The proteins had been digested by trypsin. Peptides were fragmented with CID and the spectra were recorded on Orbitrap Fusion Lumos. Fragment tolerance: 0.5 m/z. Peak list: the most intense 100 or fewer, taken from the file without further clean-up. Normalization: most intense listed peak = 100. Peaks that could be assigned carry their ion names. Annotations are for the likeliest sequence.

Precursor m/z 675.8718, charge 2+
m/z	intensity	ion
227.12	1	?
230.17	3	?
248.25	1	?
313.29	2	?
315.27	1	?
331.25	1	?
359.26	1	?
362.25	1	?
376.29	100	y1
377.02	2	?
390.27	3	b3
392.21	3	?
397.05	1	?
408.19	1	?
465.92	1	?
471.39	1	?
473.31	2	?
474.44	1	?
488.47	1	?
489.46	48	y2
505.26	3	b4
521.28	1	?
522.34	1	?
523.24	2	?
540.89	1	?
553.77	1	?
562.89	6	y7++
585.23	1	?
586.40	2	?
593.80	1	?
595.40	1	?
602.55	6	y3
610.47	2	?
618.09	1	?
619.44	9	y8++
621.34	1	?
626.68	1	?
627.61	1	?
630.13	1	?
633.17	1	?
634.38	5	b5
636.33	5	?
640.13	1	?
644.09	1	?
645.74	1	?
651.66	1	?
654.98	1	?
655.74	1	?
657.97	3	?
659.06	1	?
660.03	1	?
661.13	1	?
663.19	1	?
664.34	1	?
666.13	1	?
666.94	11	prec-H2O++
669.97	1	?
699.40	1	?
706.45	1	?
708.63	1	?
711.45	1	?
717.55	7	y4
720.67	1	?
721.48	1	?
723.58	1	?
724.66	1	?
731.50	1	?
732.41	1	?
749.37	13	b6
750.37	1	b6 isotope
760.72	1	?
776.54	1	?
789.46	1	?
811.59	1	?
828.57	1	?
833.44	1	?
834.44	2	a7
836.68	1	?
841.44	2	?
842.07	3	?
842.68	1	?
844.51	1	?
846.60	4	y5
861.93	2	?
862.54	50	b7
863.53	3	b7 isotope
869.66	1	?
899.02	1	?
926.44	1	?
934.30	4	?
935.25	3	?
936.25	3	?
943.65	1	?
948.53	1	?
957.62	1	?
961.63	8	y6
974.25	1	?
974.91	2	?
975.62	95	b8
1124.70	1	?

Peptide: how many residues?
It has 9 residues.

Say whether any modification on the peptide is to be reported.
Yes, list acetylation on the N-terminus and a TMT 6/10/11-plex tag on K9.

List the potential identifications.
(ac)-ALYDEDLLK(tmt)
How sure: 0.99
Lower-ranked matches: n/a

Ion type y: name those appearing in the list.
y1, y2, y3, y4, y5, y6, y7 and y8.

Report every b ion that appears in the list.
b3, b4, b5, b6, b7 and b8.